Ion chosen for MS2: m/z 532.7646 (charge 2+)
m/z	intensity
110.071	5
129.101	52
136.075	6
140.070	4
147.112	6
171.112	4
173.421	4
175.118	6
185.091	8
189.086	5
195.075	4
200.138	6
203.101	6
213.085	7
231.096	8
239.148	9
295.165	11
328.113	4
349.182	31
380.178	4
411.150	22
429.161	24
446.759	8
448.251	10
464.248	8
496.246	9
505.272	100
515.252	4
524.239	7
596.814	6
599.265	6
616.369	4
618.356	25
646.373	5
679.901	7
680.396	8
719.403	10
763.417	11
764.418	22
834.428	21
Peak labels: 175.12 [y1] | 349.18 [y3] | 448.25 [y4] | 505.27 [y5] | 618.36 [y6] | 719.40 [y7] | 834.43 [y8] | 231.10 [b2] | 213.09 [b2-H2O] | 328.11 [b3-H2O] | 429.16 [b4-H2O] | 599.27 [b6-H2O] | 203.10 [a2] | 171.11 [int(LG)]
Ranked matches:
1) ETDTLGVSSR [firm]
Mods: none
Calculated mass: 1063.5146 Da
Intensity explained: 52%
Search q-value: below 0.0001
Neutral mass: 1063.515 Da
Residues whose order the peaks leave open: E1-T2

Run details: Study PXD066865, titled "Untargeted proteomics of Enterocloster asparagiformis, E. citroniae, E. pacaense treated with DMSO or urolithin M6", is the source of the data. Anaerobic cultures treated 4 h with 50 µM urolithin M6 or DMSO; cells pelleted, PBS-washed, sonicated in Tris/NaCl lysis buffer with protease inhibitors; soluble proteins analysed by untargeted LC-MS/MS on an Orbitrap Fusion. The sample: material: cell lysate; treatment: vehicle (DMSO); time: 4 h. Digestion protease: trypsin. Spectra were acquired on Orbitrap Fusion.